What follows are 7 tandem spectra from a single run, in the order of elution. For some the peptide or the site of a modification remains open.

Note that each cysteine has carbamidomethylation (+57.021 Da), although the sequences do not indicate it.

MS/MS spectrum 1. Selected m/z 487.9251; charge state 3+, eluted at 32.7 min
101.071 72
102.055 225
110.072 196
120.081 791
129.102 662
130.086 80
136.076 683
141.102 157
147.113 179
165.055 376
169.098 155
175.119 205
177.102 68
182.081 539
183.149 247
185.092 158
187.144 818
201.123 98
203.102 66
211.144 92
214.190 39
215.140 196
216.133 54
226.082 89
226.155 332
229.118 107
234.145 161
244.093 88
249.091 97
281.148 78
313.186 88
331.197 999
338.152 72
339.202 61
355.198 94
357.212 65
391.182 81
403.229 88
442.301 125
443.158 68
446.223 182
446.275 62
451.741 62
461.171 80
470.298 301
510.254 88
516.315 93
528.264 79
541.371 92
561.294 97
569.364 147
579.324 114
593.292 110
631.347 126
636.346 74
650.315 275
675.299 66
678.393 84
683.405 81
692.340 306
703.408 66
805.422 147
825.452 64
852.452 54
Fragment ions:
147.11	y1
234.15	y2
331.20	y3
446.22	y4
593.29	y5
650.32	y6
357.21	b3
470.30	b4
569.36	b5
683.41	b6
129.10	y1-18
130.09	y1-17
216.13	y2-18
313.19	y3-18
339.20	b3-18
852.45	b8-17
214.19	a2
442.30	a4
541.37	a5
102.06	imm(E)
120.08	imm(F)
Putative peptide: KIDLVNEGFDPSK
Confidence: 0.99

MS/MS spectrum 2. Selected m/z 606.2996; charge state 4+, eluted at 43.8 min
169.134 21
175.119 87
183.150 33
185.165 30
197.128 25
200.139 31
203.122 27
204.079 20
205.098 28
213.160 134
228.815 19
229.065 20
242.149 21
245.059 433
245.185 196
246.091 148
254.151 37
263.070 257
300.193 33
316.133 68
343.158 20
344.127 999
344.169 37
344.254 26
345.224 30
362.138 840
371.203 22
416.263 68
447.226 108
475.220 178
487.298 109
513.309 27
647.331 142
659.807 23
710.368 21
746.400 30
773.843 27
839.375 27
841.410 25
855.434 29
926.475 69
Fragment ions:
175.12	y1
345.22	y3
416.26	y4
487.30	y5
647.33	y6
746.40	y7
246.09	b2
229.07	b2-17
773.84	b14-17^2
Putative peptide: MNIPVFHDDQHGTAIVCAAAVR
Confidence: 0.90

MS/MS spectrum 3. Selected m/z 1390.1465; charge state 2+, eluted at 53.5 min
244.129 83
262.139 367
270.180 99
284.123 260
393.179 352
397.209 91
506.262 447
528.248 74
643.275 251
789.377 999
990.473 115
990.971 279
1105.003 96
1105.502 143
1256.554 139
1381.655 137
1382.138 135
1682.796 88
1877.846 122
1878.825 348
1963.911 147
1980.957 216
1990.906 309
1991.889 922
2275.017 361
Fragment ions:
262.14	y2
393.18	y3
506.26	y4
789.38	y7
990.47	y18^2
1105.00	y20^2
270.18	b3
1990.91	b18
244.13	y2-18
284.12	int PAD
397.21	int IPAD
528.25	int PADLM
643.28	int PADLMD
1105.50	y20^2 iso1
Putative peptide: AVVWDNDGLGASYRDEEIPADLMDK
Confidence: 0.90

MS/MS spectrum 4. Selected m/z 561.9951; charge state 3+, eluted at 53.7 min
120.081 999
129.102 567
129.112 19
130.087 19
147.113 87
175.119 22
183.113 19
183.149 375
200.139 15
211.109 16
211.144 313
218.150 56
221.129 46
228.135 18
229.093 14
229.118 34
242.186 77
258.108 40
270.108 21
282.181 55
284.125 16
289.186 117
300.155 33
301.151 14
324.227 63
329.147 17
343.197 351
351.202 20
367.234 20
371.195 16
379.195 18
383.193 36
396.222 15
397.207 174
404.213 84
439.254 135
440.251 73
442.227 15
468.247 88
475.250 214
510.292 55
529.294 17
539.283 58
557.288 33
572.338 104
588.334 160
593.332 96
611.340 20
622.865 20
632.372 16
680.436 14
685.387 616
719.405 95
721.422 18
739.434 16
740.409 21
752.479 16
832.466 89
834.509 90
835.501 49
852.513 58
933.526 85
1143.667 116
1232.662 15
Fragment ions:
147.11	y1
218.15	y2
289.19	y3
404.21	y4
475.25	y5
588.33	y6
685.39	y7
343.20	y7^2
1232.66	y12
242.19	b2
680.44	b6
852.51	b8
129.10	y1-18
130.09	y1-17
200.14	y2-18
367.23	b7-18^2
834.51	b8-18
632.37	b12-17^2
183.15	int PI-28
211.14	int PI
229.12	int ID
258.11	int ADA
282.18	int PLA
300.16	int IDA
324.23	int PII
329.15	int ADAA
371.20	int LADA
397.21	int PLAD
439.25	int PIID
468.25	int PLADA
510.29	int PIIDA
539.28	int PLADAA
611.34	int PIIDAT
120.08	imm(F)
Putative peptide: LKPIIDATFPLADAAK
Confidence: 0.99

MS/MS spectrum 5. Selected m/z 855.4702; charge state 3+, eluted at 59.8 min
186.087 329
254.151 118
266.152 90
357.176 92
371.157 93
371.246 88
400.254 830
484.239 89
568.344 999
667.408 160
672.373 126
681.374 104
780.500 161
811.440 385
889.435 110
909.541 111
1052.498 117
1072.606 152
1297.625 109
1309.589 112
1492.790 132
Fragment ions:
400.25	y4
568.34	y6
667.41	y7
780.50	y8
909.54	y9
1072.61	y10
186.09	b2
811.44	b7
681.37	b13^2
1492.79	b14
672.37	b13-18^2
254.15	int GPV
266.15	int PAP
357.18	int QID
Putative peptide: GQIDQIRPGPVVTMYELVPAPGVK
Confidence: 0.90

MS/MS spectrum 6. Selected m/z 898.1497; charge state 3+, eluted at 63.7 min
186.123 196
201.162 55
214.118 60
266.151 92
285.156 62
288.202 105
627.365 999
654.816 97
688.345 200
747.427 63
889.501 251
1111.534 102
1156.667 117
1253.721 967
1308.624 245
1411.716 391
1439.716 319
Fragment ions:
288.20	y2
747.43	y7
889.50	y9
1156.67	y12
1253.72	y13
627.37	y13^2
1439.72	b12
1308.62	b11-18
654.82	b11-18^2
1411.72	a12
266.15	int PPA
Putative peptide: VICRPYMFTASLPPAVAASTVTALR
Confidence: 0.60
Close rivals: something else [0.40]

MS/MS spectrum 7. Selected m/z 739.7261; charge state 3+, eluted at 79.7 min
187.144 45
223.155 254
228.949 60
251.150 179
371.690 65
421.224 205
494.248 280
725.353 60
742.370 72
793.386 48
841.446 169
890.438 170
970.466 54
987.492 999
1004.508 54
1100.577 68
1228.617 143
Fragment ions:
793.39	y7
890.44	y8
987.49	y9
494.25	y9^2
1100.58	y10
742.37	b8
841.45	b9
1004.51	b10
970.47	y9-17
725.35	b8-17
Putative peptide: QAGADSVLVYILPPSLAEMSR
Confidence: 0.90

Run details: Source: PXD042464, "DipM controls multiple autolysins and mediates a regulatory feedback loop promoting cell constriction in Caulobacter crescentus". The biological source of the sample is Caulobacter vibrioides. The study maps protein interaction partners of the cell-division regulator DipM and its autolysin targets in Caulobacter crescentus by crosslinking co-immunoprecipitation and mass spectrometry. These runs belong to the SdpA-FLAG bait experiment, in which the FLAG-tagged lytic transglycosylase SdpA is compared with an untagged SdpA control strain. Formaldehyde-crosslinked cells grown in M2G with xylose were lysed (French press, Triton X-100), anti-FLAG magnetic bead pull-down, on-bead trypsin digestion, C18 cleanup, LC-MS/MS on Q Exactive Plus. Experimental condition: strain: NA1000 derivative; material: cells; extract: anti-FLAG co-immunoprecipitation after formaldehyde crosslinking. Digest: trypsin. For these measurements the instrument was Q Exactive Plus and fragmentation was done by HCD.